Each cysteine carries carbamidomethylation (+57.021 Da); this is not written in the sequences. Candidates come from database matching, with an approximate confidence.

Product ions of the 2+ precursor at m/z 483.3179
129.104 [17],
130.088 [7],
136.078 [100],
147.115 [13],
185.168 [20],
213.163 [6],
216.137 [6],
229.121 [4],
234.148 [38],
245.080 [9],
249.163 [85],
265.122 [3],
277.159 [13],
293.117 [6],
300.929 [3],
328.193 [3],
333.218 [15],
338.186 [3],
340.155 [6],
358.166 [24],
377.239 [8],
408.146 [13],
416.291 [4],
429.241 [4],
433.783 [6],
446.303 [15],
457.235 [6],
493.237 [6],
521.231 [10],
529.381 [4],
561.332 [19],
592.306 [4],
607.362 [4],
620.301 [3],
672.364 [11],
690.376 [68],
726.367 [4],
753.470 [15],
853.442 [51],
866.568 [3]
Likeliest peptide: VLSHLLGVK
Confidence: probable
Mods: none | Mass error: +14.8 ppm | Protein match: Phosphoenolpyruvate-protein phosphotransferase (ptsP, A0A5F0N0H4) | Position in protein: 139-147 | Species: Carnobacterium divergens | Precursor neutral mass: 964.621 Da
Labelled peaks:
129.104 [17] y1-H2O,
130.088 [7] y1-NH3,
136.078 [100] unassigned,
147.115 [13] y1,
185.168 [20] a2,
213.163 [6] b2,
216.137 [6] unassigned,
229.121 [4] unassigned,
234.148 [38] unassigned,
245.080 [9] unassigned,
249.163 [85] unassigned,
265.122 [3] unassigned,
277.159 [13] unassigned,
293.117 [6] unassigned,
300.929 [3] unassigned,
328.193 [3] unassigned,
333.218 [15] unassigned,
338.186 [3] unassigned,
340.155 [6] unassigned,
358.166 [24] unassigned,
377.239 [8] y7(2+),
408.146 [13] unassigned,
416.291 [4] y4,
429.241 [4] unassigned,
433.783 [6] y8(2+),
446.303 [15] unassigned,
457.235 [6] unassigned,
493.237 [6] unassigned,
521.231 [10] unassigned,
529.381 [4] y5,
561.332 [19] unassigned,
592.306 [4] unassigned,
607.362 [4] unassigned,
620.301 [3] unassigned,
672.364 [11] unassigned,
690.376 [68] unassigned,
726.367 [4] unassigned,
753.470 [15] y7,
853.442 [51] unassigned,
866.568 [3] unassigned
Further peaks fit a co-eluting peptide: LYEDLVSK, charge 2, m/z 483.77; its peaks: 234.148 -> y2, 277.159 -> b2, 333.218 -> y3, 446.303 -> y4, 521.231 -> b4, 561.332 -> y5, 690.376 -> y6, 853.442 -> y7

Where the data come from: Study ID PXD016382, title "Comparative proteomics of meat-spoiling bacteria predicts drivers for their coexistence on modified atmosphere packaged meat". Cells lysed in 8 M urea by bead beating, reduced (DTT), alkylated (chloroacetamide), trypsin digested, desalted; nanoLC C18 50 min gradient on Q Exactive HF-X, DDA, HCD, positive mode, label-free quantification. Proteins were cut into peptides with trypsin. Mass spectrometer: Q Exactive HF-X. Fragmentation method: HCD.